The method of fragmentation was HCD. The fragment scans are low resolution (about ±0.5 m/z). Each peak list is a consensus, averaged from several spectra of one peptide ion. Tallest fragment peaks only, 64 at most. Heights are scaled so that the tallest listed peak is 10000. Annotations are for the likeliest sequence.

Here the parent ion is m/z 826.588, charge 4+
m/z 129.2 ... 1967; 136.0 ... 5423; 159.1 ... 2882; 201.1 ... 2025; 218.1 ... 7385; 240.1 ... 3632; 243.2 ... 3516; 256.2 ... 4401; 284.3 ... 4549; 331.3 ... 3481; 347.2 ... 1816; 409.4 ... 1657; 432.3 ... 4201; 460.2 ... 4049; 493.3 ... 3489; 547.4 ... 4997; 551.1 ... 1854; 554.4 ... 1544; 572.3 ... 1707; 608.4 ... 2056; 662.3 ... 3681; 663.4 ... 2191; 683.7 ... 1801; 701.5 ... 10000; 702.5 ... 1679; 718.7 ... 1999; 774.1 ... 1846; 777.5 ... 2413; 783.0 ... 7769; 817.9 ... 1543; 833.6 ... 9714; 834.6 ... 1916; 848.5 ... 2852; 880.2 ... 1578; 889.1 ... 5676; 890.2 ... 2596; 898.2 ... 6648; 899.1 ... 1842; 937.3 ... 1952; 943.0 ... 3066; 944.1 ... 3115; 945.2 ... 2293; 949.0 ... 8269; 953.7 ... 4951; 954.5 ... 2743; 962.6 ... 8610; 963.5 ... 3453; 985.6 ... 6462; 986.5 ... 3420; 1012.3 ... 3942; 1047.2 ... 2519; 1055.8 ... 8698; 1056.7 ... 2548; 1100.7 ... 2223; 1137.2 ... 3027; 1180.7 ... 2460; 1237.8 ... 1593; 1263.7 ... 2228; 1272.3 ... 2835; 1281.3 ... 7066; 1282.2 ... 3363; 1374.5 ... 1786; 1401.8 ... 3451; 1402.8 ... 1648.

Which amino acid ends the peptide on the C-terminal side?
Lysine (K)

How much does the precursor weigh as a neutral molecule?
The expression (m/z − 1.00728) × 4 evaluates to 3302.323 Da.

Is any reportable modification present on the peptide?
Yes. Present: carbamidomethylation on C2.

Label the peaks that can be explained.
- 129.2: y1-H2O
- 136.0: Y immonium
- 159.1: W immonium
- 201.1: b2-NH3
- 218.1: b2
- 331.3: b3
- 432.3: y3
- 460.2: b4
- 493.3: y8++
- 547.4: y4
- 608.4: y10++
- 662.3: y5
- 701.5: y12++
- 777.5: y6
- 783.0: y13++
- 833.6: y14++
- 848.5: y7
- 898.2: y15++
- 949.0: y24+++
- 962.6: y16++
- 985.6: y8
- 986.5: y8 13C
- 1012.3: y17++
- 1055.8: y18++
- 1100.7: y9
- 1137.2: y19++
- 1180.7: y20++
- 1237.8: y21++
- 1272.3: y22-H2O++
- 1281.3: y22++
- 1374.5: y23++
- 1401.8: y12
- 1402.8: y12 13C

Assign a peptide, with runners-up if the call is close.
  GC[Carbamidomethyl]LEPWSNSYSVEETYGEDDHADDDREK: 0.99

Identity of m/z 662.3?
m/z 662.3 is due to y5, that is, the last 5 residues (DDREK), charge 1+.

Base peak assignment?
At m/z 701.5: y12++, corresponding to the last 12 residues (GEDDHADDDREK), charge 2+.